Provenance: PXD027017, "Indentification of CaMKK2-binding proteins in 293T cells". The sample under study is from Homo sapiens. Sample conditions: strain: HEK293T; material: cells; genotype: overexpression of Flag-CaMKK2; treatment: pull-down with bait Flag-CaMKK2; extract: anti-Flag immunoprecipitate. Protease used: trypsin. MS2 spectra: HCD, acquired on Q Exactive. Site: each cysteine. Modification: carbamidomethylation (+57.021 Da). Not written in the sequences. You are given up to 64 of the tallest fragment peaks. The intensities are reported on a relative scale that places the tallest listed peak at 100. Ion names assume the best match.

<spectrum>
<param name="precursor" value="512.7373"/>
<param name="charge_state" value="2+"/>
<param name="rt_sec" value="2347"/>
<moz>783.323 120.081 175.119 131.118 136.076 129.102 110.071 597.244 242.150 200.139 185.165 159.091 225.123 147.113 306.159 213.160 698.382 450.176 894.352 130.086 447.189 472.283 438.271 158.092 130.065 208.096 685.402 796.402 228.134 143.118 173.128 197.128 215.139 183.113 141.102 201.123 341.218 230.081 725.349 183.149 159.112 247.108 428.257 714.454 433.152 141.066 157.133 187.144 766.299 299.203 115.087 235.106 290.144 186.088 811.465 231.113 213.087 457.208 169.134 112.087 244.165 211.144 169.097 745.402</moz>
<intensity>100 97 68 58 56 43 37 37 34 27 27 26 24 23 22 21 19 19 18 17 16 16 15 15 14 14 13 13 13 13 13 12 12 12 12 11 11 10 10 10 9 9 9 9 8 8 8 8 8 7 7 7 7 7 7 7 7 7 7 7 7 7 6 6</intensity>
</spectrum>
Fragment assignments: 175.119 (y1 +R) | 290.144 (y2 +D) | 450.176 (y3 +C) | 597.244 (y4 +F) | 783.323 (y5 +W) | 242.150 (b2 +LQ) | 158.092 (y1-NH3) | 433.152 (y3-NH3) | 766.299 (y5-NH3) | 894.352 (y6-NH3) | 447.189 (y6-H2O^2) | 225.123 (b2-NH3) | 112.087 (R-NH3 immonium) | 120.081 (F immonium) | 159.091 (W immonium)
Ranked matches:
* LQWFCDR | almost certain
Mods: only the fixed ones | Formula: C46H65N13O12S | Theoretical neutral mass: 1023.4596 Da | Source protein: Leucine-rich PPR motif-containing protein, mitochondrial (LRPPRC, P42704) | Protein positions: 923-929